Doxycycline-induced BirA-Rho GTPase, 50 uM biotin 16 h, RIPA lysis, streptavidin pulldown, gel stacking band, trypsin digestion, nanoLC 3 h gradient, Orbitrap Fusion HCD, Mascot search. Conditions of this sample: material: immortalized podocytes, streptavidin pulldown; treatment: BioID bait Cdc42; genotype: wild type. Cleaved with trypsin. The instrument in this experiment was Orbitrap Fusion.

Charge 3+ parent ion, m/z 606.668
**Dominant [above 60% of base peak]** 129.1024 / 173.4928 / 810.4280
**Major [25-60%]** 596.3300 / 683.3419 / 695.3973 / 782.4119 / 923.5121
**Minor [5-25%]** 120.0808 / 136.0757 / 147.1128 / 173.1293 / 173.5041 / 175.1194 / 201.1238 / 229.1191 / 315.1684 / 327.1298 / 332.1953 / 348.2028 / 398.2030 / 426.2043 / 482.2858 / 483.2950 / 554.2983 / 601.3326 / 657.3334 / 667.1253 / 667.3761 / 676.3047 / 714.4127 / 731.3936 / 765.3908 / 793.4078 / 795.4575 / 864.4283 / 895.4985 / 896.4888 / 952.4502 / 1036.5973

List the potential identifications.
1. DIKPDNVLLDVNGHIR: very strong, 99%

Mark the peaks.
mz,ion
175.1194,y1
201.1238,a2
229.1191,b2
327.1298,PDN internal
348.2028,y6++
426.2043,PDNV internal
482.2858,y4
596.3300,y5
683.3419,b6
695.3973,y6
731.3936,y13++
765.3908,b7-NH3
782.4119,b7
793.4078,y7-NH3
795.4575,y14++
810.4280,y7
895.4985,b8
923.5121,y8
1036.5973,y9

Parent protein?
Serine/threonine-protein kinase MRCK beta (CDC42BPB, Q9Y5S2), residues 200 to 215.

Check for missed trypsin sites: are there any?
No, none.